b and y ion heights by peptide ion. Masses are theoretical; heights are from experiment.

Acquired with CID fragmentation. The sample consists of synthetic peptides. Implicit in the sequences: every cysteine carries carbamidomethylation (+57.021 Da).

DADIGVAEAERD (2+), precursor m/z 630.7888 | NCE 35
-----
187.07[22] = b2
290.15[120] = y2
302.10[331] = b3
345.66[1] = y6++
395.19[2] = y7++
415.18[239] = b4
419.19[163] = y3
423.70[3] = y8++
472.20[138] = b5
480.24[59] = y9++
490.23[276] = y4
537.76[120] = y10++
564.27[993] = b11++
571.27[628] = b6
573.28[15] = y11++
619.27[245] = y5
642.31[175] = b7
690.31[902] = y6
771.35[222] = b8
789.37[168] = y7
842.39[155] = b9
846.40[1000] = y8
959.48[108] = y9
971.43[156] = b10
1074.51[40] = y10
1127.53[9] = b11
1145.54[1] = y11
-----

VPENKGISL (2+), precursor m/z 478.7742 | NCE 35
-----
132.10[1] = y1
197.13[17] = b2
219.13[48] = y2
259.17[1] = y5++
313.17[1] = b6++
316.19[1] = y6++
326.17[9] = b3
332.22[1] = y3
369.71[4] = b7++
380.71[3] = y7++
389.24[2] = y4
413.23[26] = b8++
429.24[1000] = y8++
440.21[2] = b4
517.33[4] = y5
568.31[8] = b5
625.33[3] = b6
631.38[25] = y6
738.41[63] = b7
760.42[68] = y7
825.45[11] = b8
857.47[47] = y8
-----

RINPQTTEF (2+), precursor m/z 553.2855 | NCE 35
-----
166.09[151] = y1
241.15[1] = b4++
270.19[51] = b2
295.13[125] = y2
305.18[12] = b5++
355.70[46] = b6++
384.24[685] = b3
396.18[187] = y3
406.22[47] = b7++
470.75[1000] = b8++
481.29[15] = b4
497.22[240] = y4
609.35[306] = b5
625.28[6] = y5
710.39[385] = b6
722.34[502] = y6
811.44[427] = b7
836.38[52] = y7
940.48[854] = b8
-----

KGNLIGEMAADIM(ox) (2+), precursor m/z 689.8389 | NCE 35
-----
279.14[196] = y2
292.18[5] = b6++
300.17[20] = b3
394.16[146] = y3
413.25[63] = b4
422.22[2] = b8++
457.74[18] = b9++
465.20[183] = y4
493.26[25] = b10++
526.33[366] = b5
536.24[174] = y5
550.77[271] = b11++
583.36[79] = b6
607.32[242] = b12++
667.28[355] = y6
712.40[288] = b7
796.32[37] = y7
843.44[276] = b8
853.34[321] = y8
914.48[355] = b9
966.43[101] = y9
985.51[461] = b10
1079.51[22] = y10
1100.54[526] = b11
1193.55[8] = y11
1213.62[1000] = b12
1250.58[7] = y12
-----

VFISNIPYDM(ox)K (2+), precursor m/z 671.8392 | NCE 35
-----
247.14[389] = b2
294.15[380] = y2
360.23[179] = b3
409.18[225] = y3
447.26[122] = b4
548.77[563] = y9++
561.30[406] = b5
572.24[122] = y4
622.30[131] = y10++
669.29[1] = y5
674.39[7] = b6
771.44[54] = b7
782.38[535] = y6
896.42[336] = y7
934.50[96] = b8
983.45[1000] = y8
1049.53[209] = b9
1096.53[558] = y9
1196.57[57] = b10
1243.60[8] = y10
-----

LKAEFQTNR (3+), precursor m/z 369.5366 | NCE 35
-----
121.60[5] = b2++
145.08[1] = y2++
157.12[3] = b3++
175.12[21] = y1
195.61[55] = y3++
221.64[11] = b4++
242.19[278] = b2
259.64[107] = y4++
289.16[166] = y2
313.22[14] = b3
359.20[577] = b6++
390.21[1000] = y3
397.69[8] = y6++
409.72[66] = b7++
433.21[178] = y7++
442.27[130] = b4
466.75[10] = b8++
497.26[181] = y8++
518.27[131] = y4
589.33[151] = b5
665.34[23] = y5
717.39[32] = b6
818.44[1] = b7
865.42[1] = y7
-----